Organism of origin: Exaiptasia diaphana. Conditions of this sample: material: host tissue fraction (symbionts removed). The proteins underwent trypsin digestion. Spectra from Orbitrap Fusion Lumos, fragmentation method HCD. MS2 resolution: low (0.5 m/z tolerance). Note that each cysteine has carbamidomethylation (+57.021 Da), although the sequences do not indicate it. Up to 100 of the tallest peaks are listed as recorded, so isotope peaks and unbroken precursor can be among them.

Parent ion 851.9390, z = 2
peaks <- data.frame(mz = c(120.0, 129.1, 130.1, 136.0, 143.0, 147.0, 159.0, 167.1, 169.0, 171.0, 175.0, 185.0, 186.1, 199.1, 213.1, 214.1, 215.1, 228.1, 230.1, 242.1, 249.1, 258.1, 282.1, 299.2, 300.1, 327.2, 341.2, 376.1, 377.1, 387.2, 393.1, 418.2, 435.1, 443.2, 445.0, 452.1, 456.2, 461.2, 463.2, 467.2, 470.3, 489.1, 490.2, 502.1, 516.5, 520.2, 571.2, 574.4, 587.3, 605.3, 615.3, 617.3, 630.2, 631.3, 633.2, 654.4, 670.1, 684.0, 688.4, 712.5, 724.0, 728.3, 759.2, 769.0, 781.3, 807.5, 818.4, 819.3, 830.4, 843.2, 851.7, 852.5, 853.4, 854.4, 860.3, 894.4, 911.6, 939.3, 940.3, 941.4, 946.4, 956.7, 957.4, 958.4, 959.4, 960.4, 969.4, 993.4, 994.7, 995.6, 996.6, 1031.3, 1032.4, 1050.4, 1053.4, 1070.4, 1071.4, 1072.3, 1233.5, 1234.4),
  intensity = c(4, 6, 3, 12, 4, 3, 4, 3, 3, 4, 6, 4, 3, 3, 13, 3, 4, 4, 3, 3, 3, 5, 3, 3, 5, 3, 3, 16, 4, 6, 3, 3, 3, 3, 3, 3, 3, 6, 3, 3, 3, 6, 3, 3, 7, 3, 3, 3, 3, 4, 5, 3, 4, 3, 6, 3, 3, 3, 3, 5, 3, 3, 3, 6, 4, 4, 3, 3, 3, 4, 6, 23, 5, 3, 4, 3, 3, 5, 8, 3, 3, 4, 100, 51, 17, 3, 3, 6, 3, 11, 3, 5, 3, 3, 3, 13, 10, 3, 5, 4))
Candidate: LGSPDYIPTEQDVLR
Probability correct: 0.99
Modifications: none
Error: +3.6 ppm
Explained intensity: 45%
Backbone bonds with an ion: 10 of 14
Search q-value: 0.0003
Observed mass: 1701.863 Da
Stretches of unproven order: L1-G2, P4-D5, Q11-D12, V13-L14
Ions assigned: immonium Y at 136.0 | a(2) at 143.0 | b(2) at 171.0 | y(1) at 175.0 | a(3) at 230.1 | b(3) at 258.1 | a(4) at 327.2 | y(3) at 387.2 | b(5)-H2O at 452.1 | a(6) at 605.3 | b(6)-H2O at 615.3 | y(5) at 630.2 | b(6) at 633.2 | b(7)-H2O at 728.3 | y(6) at 759.2 | y(7) at 860.3 | y(8)-NH3 at 940.3 | y(8)-NH3 13C at 941.4 | y(8) at 957.4 | y(8) 13C at 958.4 | y(9) at 1070.4 | y(9) 13C at 1071.4 | y(10) at 1233.5 | y(10) 13C at 1234.4